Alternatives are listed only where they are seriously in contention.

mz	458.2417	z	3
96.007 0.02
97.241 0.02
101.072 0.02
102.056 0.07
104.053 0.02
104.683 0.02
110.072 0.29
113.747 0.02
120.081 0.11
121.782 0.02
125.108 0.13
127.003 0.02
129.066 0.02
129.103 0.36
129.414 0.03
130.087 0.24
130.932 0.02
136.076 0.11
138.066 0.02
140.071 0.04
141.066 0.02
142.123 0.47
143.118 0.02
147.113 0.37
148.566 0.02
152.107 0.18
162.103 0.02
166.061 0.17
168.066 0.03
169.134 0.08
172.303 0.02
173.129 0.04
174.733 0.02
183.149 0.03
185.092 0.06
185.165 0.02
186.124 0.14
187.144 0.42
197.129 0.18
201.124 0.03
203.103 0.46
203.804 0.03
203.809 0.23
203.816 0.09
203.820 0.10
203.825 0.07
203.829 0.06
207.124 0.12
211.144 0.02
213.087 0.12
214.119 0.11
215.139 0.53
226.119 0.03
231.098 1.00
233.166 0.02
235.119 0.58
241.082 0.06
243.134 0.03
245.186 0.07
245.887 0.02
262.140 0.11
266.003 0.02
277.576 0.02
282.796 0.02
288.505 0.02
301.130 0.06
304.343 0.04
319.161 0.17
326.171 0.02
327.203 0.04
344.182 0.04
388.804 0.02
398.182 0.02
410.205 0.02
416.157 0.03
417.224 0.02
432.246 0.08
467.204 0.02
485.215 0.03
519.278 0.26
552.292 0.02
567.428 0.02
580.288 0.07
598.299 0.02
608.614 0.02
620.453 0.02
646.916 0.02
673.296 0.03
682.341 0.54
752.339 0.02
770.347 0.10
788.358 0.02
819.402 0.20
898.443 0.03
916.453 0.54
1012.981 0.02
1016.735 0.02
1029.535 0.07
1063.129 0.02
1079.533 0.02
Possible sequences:
1) LTELPHYSLGDK [99%]
Explained intensity: 68%
Backbone bonds with an ion: 10 of 11
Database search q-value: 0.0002
Residues whose order the peaks leave open: L1-T2
Peak assignments:
mz,ion
147.11,y(1)
262.14,y(2)
319.16,y(3)
432.25,y(4)
519.28,y(5)
682.34,y(6)
819.40,y(7)
410.21,y(7)²⁺
916.45,y(8)
1029.54,y(9)
215.14,b(2)
344.18,b(3)
129.10,y(1)-H2O
130.09,y(1)-NH3
898.44,y(8)-H2O
197.13,b(2)-H2O
326.17,b(3)-H2O
187.14,a(2)
173.13,internal SL-CO
183.15,internal LP-CO
201.12,internal SL
203.10,internal TE-CO
207.12,internal PH-CO
211.14,internal LP
213.09,internal TE-H2O
231.10,internal TE
235.12,internal PH
243.13,internal EL
301.13,internal HY
398.18,internal PHY
485.22,internal PHYS
598.30,internal PHYSL
102.06,imm(E)
110.07,imm(H)
136.08,imm(Y)

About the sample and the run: Protease: trypsin. The data come from Q Exactive.